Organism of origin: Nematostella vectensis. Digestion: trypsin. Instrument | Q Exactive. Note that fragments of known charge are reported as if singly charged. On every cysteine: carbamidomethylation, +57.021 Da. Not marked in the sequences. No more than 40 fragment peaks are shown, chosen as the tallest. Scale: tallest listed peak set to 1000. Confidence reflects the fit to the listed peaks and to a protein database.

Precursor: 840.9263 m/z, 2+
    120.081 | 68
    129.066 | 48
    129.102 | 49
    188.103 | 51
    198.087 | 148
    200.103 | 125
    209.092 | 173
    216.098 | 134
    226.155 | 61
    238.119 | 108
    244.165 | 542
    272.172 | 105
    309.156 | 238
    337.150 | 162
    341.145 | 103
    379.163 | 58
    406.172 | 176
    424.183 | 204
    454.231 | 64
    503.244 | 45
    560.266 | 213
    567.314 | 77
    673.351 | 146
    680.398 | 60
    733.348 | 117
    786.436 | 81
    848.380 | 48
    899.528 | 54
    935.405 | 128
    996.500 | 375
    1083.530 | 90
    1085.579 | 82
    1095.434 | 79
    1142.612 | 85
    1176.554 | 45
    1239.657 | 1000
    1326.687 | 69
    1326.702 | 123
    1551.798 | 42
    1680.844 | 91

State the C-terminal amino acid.
Lysine [K].

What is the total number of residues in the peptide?
Residue count: 18.

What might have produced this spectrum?
1. EPGASPGGELLLGGSDPK | confident

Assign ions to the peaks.
- 129.066: internal GA
- 129.102: y1-H2O
- 198.087: internal GAS-H2O
- 209.092: b2-H2O
- 216.098: internal GAS
- 226.155: y2-H2O
- 244.165: y2
- 337.150: b4-H2O
- 341.145: internal PGGE
- 424.183: b5-H2O
- 454.231: internal PGGEL
- 503.244: y5
- 560.266: y6
- 567.314: internal PGGELL
- 673.351: y7
- 786.436: y8
- 1085.579: y11
- 1142.612: y12
- 1239.657: y13
- 1326.687: y14
- 1551.798: y17
- 1680.844: parent

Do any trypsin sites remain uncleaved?
Missed cleavages: none.